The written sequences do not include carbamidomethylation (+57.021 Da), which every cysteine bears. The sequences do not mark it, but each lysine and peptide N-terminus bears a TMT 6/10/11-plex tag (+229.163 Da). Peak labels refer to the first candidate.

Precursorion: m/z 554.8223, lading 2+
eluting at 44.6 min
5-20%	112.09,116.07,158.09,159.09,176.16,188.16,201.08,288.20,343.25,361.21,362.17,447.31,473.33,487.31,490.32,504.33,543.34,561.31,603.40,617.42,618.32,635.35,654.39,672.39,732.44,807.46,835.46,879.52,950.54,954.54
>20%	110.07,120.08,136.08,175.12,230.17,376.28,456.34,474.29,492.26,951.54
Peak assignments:
y1 +R	175.12
y5	635.35
b1 +M	361.21
b2 +L	474.29
b4 +PT	672.39
b5 +Y	835.46
y1-NH3	158.09
y5-NH3	618.32
b4-H2O	654.39
a5	807.46
internal PTY	362.17
Imm-R-NH3	112.09
Imm-Y	136.08
intact tag	230.17
What it could be:
1. MLPTYVR [99%]
Modified residues: only the fixed ones
Error: -1.2 ppm
Backbone bonds with an ion: 5 of 6
Precursor neutral mass: 1107.630 Da
Order taken from the database: P3-T4

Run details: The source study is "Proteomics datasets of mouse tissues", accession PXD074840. The sample comes from Mus musculus. Digestion enzyme: trypsin. Measured on Orbitrap Exploris 240 (HCD).